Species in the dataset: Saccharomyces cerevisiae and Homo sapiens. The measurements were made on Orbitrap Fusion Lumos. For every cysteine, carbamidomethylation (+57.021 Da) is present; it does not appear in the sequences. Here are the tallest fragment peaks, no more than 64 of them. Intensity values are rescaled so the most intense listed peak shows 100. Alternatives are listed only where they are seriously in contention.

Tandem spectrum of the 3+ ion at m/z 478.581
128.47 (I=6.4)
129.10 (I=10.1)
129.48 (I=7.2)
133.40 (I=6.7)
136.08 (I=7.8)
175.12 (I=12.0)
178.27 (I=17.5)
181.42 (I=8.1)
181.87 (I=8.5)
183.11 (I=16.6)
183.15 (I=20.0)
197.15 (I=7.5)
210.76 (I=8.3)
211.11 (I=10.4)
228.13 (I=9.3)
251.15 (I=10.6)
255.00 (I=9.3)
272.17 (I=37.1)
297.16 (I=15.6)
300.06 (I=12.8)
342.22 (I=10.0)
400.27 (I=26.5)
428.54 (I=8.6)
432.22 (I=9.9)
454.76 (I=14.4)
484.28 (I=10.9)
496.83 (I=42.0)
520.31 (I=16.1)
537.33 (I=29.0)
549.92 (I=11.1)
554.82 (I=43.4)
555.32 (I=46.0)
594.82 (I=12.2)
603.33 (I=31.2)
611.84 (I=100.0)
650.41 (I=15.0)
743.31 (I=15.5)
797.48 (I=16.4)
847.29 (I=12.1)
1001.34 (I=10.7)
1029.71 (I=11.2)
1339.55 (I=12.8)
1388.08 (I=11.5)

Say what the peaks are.
y10-H3PO4++ (611.84) | y9-H3PO4++ M+1 (555.32) | y9-H3PO4++ (554.82) | y2 (272.17) | y4 (537.33) | y3 (400.27) | y6 (797.48) | y8++ (520.31) | b3-H3PO4 (297.16) | y5 (650.41) | y7-H2O++ (454.76) | y1 (175.12) | internal LH (251.15) | b2-NH3 (211.11) | b2 (228.13)

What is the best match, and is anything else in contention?
LNS[Phospho]LEFLHKPR (prob. 0.99)

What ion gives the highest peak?
Peak at m/z 611.84, assigned y10-H3PO4++: the last 10 residues (NSLEFLHKPR), charge 2+ after loss of phosphoric acid.

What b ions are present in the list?
b2.